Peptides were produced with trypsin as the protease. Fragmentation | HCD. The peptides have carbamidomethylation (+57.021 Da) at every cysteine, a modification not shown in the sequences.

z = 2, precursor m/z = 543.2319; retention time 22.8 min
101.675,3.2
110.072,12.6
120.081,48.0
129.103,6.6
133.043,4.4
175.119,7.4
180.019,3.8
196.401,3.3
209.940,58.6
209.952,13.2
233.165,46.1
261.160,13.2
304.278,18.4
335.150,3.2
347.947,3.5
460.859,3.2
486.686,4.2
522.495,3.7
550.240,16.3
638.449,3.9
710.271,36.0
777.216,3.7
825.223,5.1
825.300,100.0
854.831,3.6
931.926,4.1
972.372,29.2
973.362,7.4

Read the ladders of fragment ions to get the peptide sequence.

The neutral mass is 1084.449 Da for the 2+ precursor at m/z 543.2319.

y series | from C-terminus | start H2O + H+ (19.018):
y1 175.119: +156.101 = R
y2 335.150: +160.031 = C(+57.02)
y4 550.240: +215.090 = a gap that may be N + T, or Q + S (this step gives no order)
y5 710.271: +160.031 = C(+57.02)
y6 825.300: +115.029 = D
y7 972.372: +147.072 = F
Interval from the last y ion to the full peptide (MH+): 113.08 = L/I

Result: LFDC[215.090 Da]CR, incomplete where a mass is shown. Leu and Ile weigh the same, so both are written L.

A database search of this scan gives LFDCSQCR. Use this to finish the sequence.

215.090: SQ, 215.091 by calculation
Whole peptide: calculated 1084.443 Da, measured 1084.449.

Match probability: 0.99
Annotated peaks: imm. F 120.081, imm. C(cam) 133.043, y1 175.119, a2 233.165, b2 261.160, y2 335.150, y7++ 486.686, y4 550.240, y5 710.271, y6 825.300, y7 972.372